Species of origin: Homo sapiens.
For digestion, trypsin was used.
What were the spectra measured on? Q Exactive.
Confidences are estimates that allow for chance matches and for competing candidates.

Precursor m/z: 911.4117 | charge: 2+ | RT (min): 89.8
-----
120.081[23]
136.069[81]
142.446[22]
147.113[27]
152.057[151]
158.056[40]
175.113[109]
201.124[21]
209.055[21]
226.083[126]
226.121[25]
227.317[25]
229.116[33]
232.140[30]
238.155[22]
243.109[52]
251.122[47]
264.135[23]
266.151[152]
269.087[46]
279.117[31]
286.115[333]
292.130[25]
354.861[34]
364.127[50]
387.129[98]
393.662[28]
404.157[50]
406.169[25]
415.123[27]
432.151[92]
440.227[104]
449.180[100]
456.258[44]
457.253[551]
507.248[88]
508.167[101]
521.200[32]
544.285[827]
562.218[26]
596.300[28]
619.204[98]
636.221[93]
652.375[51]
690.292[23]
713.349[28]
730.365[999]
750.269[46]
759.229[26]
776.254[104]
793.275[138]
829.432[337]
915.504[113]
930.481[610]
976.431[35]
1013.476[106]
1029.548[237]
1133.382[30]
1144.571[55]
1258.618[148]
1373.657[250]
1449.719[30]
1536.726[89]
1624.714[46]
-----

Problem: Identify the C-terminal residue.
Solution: Arginine, symbol R.

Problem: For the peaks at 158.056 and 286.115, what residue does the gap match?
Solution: The spacing comes out at 128.059. That corresponds to glutamine (Q), residue mass 128.059.

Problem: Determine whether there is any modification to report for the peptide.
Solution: Yes, it bears carbamylation on the N-terminus.

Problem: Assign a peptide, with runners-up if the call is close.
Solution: (+43.01)-NQYDNDVTVWSPQGR, highly likely

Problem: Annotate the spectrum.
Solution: [(232.14, "y2"), (457.25, "y4"), (544.29, "y5"), (730.37, "y6"), (829.43, "y7"), (930.48, "y8"), (1029.55, "y9"), (1144.57, "y10"), (1258.62, "y11"), (1373.66, "y12"), (1536.73, "y13"), (158.06, "b1"), (286.12, "b2"), (449.18, "b3"), (793.28, "b6"), (440.23, "y4-NH3"), (269.09, "b2-NH3"), (432.15, "b3-NH3"), (776.25, "b6-NH3"), (201.12, "internal VT"), (226.12, "internal PQ"), (264.14, "internal QY-CO"), (292.13, "internal QY"), (508.17, "internal YDND"), (521.20, "internal QYDN")]

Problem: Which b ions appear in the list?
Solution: b1, b2, b3 and b6.

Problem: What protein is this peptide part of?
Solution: Proteasome subunit alpha type-1 (PSMA1, P25786), residues 4 to 18.

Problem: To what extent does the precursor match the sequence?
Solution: The calculated value is m/z 911.4112, and the resulting error is +0.6 ppm.